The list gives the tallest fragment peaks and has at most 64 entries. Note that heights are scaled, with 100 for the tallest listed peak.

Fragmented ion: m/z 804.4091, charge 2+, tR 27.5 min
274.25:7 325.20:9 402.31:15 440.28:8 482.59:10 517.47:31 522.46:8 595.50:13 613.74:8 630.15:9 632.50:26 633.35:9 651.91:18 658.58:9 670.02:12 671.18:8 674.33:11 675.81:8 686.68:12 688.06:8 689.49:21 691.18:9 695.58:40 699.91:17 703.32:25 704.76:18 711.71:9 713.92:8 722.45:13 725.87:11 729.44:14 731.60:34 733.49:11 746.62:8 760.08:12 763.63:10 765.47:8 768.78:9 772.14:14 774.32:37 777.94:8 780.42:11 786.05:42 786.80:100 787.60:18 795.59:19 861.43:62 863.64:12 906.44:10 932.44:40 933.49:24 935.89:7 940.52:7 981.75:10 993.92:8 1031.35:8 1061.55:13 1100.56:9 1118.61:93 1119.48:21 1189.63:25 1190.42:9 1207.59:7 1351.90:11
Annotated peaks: 274.25: y(2); 402.31: y(3); 517.47: y(4); 522.46: y(10)-H2O(2+); 595.50: y(12)(2+); 632.50: y(5); 633.35: y(5) 13C; 651.91: y(13)(2+); 695.58: y(14)(2+); 703.32: y(6); 729.44: b(8)-H2O; 774.32: y(7); 795.59: precursor-H2O(2+); 861.43: y(8); 932.44: y(9); 933.49: y(9) 13C; 1061.55: y(10); 1100.56: y(11)-H2O; 1118.61: y(11); 1119.48: y(11) 13C; 1189.63: y(12)
Best match: AFSLAGEASAADDKVR - 0.99
Neutral mass: 1606.804 Da

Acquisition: The sample was taken from Trypanosoma brucei. Experimental condition: material: cell lysate; treatment: affinity pull-down with TbUMSBP2 bait; extract: high-salt eluate, SDS-PAGE gel band, tryptic digest. Proteins were subjected to digestion with trypsin. How were the spectra acquired? On LTQ Orbitrap, using CID. Fragment masses are of low resolution, good to about 0.5 m/z.